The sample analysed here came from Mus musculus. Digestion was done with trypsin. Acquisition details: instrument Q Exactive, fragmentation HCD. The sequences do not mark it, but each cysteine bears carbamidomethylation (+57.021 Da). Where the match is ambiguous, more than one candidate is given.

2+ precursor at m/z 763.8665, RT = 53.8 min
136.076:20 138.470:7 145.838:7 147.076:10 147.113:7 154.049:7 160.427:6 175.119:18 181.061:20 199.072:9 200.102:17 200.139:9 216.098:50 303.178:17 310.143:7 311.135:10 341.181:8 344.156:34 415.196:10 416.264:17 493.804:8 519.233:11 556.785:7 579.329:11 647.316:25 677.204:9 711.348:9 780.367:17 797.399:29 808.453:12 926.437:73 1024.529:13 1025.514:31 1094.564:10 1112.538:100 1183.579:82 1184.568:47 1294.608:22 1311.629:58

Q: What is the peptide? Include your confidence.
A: SQQASVEW[+31.9898]YIQR
Confidence: 0.90

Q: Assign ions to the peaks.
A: 175.119 [y1] | 303.178 [y2] | 416.264 [y3] | 579.329 [y4] | 797.399 [y5] | 926.437 [y6] | 1025.514 [y7] | 1112.538 [y8] | 1183.579 [y9] | 1311.629 [y10] | 216.098 [b2] | 344.156 [b3] | 415.196 [b4] | 780.367 [y5-NH3] | 1294.608 [y10-NH3] | 647.316 [y10-H2O++] | 711.348 [y11-H2O++] | 199.072 [b2-NH3] | 200.102 [internal-QA] | 136.076 [Imm-Y]